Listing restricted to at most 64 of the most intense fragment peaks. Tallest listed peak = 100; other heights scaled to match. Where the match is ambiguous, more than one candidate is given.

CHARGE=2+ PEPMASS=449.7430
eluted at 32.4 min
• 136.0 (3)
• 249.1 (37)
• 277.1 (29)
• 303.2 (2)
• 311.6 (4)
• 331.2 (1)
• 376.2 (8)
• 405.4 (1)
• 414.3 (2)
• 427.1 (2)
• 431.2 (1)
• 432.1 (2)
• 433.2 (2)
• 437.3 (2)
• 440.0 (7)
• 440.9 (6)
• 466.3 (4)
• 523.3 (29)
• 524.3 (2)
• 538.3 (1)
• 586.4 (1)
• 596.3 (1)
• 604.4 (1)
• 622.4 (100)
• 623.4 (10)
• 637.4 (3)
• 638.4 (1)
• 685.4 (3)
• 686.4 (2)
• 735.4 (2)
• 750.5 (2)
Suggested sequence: YIVGYQR
Reliability: 0.98
Mods: none
Chemical formula: C42H63N11O11
Calculated mass: 897.4709 Da
Precursor error: +0.7 ppm
Matched intensity: 85%
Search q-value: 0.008
Neutral mass: 897.471 Da
Residues the ladder does not order: Y1-I2, Q6-R7
Ions assigned: a2 249.1 | b2 277.1 | y2 303.2 | y5++ 311.6 | b3 376.2 | b4 433.2 | y3 466.3 | y4 523.3 | y4 M+1 524.3 | b5 596.3 | y5 622.4 | y5 M+1 623.4

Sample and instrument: Peptides were generated by digestion with trypsin. Instrument: LTQ Orbitrap Velos; fragmentation: CID. MS2 resolution: low (0.5 m/z tolerance).